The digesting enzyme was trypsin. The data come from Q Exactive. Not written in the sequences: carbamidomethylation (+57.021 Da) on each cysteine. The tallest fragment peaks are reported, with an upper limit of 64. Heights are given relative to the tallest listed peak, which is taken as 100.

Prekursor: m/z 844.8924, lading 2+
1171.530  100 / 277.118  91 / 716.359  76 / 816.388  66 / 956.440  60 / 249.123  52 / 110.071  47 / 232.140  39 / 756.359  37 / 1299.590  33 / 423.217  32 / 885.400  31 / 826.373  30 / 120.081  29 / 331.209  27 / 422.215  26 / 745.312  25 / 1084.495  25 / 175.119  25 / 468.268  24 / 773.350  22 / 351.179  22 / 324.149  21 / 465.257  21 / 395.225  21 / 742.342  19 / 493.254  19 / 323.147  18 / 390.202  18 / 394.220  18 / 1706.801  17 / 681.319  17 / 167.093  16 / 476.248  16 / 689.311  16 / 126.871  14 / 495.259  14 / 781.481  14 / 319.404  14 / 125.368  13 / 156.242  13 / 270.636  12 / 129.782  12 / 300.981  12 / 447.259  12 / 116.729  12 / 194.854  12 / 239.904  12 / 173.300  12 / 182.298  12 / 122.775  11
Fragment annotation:
110.071  imm H
120.081  imm F
175.119  y1+
232.140  y2+
249.123  a2+
277.118  b2+
331.209  y3+
390.202  b3+
422.215  int(QHVG)
468.268  y4+
756.359  y6+
885.400  y7+
956.440  y8+
1084.495  y9+
1171.530  y10+
1299.590  y11+
Peptide matches:
- FEIQSQAECQHVGR (confident, 99%)
Mods: only the fixed ones
Elemental formula: C70H109N23O24S
Calculated monoisotopic mass: 1687.7737 Da
Cleavages seen: 11 of 13
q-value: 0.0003
Precursor neutral mass: 1687.770 Da
Residues whose order the peaks leave open: F1-E2, C9-Q10